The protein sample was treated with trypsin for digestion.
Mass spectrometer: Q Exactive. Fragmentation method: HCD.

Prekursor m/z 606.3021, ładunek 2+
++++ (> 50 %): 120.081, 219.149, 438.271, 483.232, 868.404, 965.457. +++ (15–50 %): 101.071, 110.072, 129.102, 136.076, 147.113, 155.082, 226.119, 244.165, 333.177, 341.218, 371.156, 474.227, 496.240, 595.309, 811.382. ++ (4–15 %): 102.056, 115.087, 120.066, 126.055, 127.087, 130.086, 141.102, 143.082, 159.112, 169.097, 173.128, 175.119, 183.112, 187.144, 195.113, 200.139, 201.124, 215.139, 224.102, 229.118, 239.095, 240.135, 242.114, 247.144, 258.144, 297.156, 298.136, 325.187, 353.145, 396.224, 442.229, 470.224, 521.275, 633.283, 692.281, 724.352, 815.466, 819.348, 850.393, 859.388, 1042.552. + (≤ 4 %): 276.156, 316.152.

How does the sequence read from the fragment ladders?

The precursor m/z of 606.3021 at charge 2+ translates to a neutral mass of 1210.590 Da.

Beginning at water plus a proton (19.018), read the y ions from the C-terminus:
y1 147.113: +128.095 = K
y2 276.156: +129.043 = E
y3 333.177: +57.021 = G
y4 496.240: +163.063 = Y
y5 595.309: +99.069 = V
y6 724.352: +129.043 = E
y7 811.382: +87.030 = S
y8 868.404: +57.022 = G
y9 965.457: +97.053 = P
Remaining mass between the last y ion and MH+: 246.14 = a gap (could be F + V, in either order)

These steps get as far as [246.14 Da]PGSEVYGEK, leaving the gaps open.

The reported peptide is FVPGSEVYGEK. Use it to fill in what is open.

246.14 = FV (calculated 246.137)
The peptide's calculated mass is 1210.587 Da.

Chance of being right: 0.99
Matched peaks: 102.056 [immonium E], 120.081 [immonium F], 127.087 [internal PG-CO], 129.102 [y1-H2O], 130.086 [y1-NH3], 136.076 [immonium Y], 147.113 [y1], 155.082 [internal PG], 201.124 [internal EV-CO], 219.149 [a2], 224.102 [internal PGS-H2O], 229.118 [internal EV], 242.114 [internal PGS], 247.144 [b2], 258.144 [y2-H2O], 276.156 [y2], 316.152 [y3-NH3], 333.177 [y3], 371.156 [internal PGSE], 470.224 [internal PGSEV], 474.227 [y9-H2O++], 483.232 [y9++], 496.240 [y4], 595.309 [y5], 633.283 [internal PGSEVY], 724.352 [y6], 811.382 [y7], 850.393 [y8-H2O], 868.404 [y8], 965.457 [y9]